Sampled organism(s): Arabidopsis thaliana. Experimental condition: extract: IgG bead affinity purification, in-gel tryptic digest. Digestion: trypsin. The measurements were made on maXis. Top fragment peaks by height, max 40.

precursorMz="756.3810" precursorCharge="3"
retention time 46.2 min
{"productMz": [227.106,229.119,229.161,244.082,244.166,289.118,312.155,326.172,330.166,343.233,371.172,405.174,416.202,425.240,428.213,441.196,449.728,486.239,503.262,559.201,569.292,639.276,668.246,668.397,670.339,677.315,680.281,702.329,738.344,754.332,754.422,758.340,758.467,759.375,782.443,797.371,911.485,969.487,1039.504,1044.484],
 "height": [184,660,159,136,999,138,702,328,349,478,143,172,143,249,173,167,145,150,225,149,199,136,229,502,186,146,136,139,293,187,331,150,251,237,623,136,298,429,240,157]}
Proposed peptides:
- EVTPEVDKTVEEENPLDVPK (confidence 90%)
Chemical formula: C98H159N23O38 | Calculated mass: 2266.1216 Da
Marked peaks:
- b2, 229.119
- y2, 244.166
- b3-H2O, 312.155
- int(PEV), 326.172
- b3, 330.166
- y3, 343.233
- int(PLDV), 425.240
- int(PEVD), 441.196
- b8^2, 449.728
- int(PEVDK), 569.292
- y6, 668.397
- int(PEVDKT), 670.339
- y7, 782.443
- y8, 911.485
- y17^2, 969.487